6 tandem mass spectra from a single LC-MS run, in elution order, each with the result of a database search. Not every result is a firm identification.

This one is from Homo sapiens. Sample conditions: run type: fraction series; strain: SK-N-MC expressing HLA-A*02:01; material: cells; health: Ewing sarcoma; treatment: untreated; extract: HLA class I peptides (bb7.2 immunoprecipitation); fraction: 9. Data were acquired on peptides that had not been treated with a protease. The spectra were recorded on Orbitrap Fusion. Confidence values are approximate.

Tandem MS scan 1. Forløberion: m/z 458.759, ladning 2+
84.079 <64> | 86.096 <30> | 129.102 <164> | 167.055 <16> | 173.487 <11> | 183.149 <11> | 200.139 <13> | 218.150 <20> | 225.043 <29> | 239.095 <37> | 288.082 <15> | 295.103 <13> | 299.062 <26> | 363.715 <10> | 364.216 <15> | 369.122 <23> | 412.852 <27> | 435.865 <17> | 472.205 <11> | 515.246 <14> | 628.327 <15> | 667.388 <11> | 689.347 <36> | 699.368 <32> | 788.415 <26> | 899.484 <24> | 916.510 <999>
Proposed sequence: KVGDDIAKA
Confidence: probable
Molecular formula: C39H69N11O14 | Residues whose order the peaks leave open: G3-D5, K8-A9
Annotation: 218.150 = y2, 689.347 = y7, 788.415 = y8, 515.246 = b5, 628.327 = b6, 699.368 = b7, 200.139 = y2-18, 916.510 = p, 86.096 = imm. L/I

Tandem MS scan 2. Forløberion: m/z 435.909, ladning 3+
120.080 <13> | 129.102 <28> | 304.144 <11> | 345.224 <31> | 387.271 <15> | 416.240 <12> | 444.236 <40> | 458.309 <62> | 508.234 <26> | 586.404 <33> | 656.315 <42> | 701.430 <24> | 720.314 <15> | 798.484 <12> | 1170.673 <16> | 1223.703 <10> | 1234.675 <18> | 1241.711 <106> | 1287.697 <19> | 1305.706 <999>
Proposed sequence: RM(ox)FGPDKLVRA
Confidence: probable
Molecular formula: C57H96N18O15S | Residues whose order the peaks leave open: R1-M2, F3-G4, V9-A11
Annotation: 345.224 = y3, 458.309 = y4, 586.404 = y5, 701.430 = y6, 798.484 = y7, 304.144 = b2, 508.234 = b4, 720.314 = b6, 444.236 = b4-64, 656.315 = b6-64, 1305.706 = p, 120.080 = imm. F

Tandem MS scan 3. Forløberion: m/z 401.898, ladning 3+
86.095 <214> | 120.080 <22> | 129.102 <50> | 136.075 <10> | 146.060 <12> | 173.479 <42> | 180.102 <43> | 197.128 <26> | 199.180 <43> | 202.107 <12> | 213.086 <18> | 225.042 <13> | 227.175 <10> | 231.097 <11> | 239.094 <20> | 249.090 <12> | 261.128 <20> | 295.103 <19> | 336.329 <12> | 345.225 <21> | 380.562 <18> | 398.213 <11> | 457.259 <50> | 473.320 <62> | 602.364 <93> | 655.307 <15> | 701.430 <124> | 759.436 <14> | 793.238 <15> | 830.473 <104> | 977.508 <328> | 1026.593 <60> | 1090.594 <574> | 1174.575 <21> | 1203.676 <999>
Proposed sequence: ILM(ox)EVEKVRA
Confidence: confident
Molecular formula: C52H94N14O16S | Residues whose order the peaks leave open: V8-A10
Annotation: 345.225 = y3, 473.320 = y4, 602.364 = y5, 701.430 = y6, 830.473 = y7, 977.508 = y8, 1090.594 = y9, 227.175 = b2, 1026.593 = y9-64, 199.180 = a2, 380.562 = p-64^3, 1203.676 = p, 261.128 = int LM(ox), 86.095 = imm. L/I

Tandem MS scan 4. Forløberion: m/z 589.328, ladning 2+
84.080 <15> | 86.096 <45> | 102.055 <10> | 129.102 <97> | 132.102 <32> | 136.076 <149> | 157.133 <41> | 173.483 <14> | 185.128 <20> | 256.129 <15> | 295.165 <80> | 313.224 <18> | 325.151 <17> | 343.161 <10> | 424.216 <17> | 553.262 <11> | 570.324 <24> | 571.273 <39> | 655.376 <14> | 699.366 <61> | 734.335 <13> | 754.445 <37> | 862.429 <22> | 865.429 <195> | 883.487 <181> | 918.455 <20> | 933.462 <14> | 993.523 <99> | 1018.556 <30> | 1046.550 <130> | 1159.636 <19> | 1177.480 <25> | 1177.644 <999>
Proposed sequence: AIKPGTSVEYL
Confidence: confident
Molecular formula: C54H88N12O17 | Residues whose order the peaks leave open: A1-I2, P4-S7
Annotation: 132.102 = y1, 295.165 = y2, 865.429 = y8, 993.523 = y9, 185.128 = b2, 313.224 = b3, 655.376 = b7, 754.445 = b8, 883.487 = b9, 1046.550 = b10, 157.133 = a2, 1018.556 = a10, 1177.644 = p, 256.129 = int PGT, 343.161 = int PGTS, 571.273 = int PGTSVE, 84.080 = imm. K-17, 86.096 = imm. L/I, 102.055 = imm. E, 136.076 = imm. Y

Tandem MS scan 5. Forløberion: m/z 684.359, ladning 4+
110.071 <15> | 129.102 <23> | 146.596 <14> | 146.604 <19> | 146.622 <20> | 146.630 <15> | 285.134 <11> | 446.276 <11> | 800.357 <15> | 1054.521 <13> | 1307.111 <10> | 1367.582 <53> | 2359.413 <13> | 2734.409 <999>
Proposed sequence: HFASLEDVQAKVLEIPYKGKDLSM(ox)
Confidence: possible
Annotation: 1054.521 = y9, 285.134 = b2, 800.357 = b7, 2734.409 = p, 110.071 = imm. H

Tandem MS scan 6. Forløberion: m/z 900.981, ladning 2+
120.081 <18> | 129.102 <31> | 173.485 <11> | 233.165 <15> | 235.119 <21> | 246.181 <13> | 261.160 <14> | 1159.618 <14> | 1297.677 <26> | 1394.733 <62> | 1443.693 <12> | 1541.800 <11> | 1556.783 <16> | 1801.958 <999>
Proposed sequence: FLFPHSVLVDDDGIKV
Confidence: possible
Annotation: 246.181 = y2, 1159.618 = y11, 261.160 = b2, 233.165 = a2, 120.081 = imm. F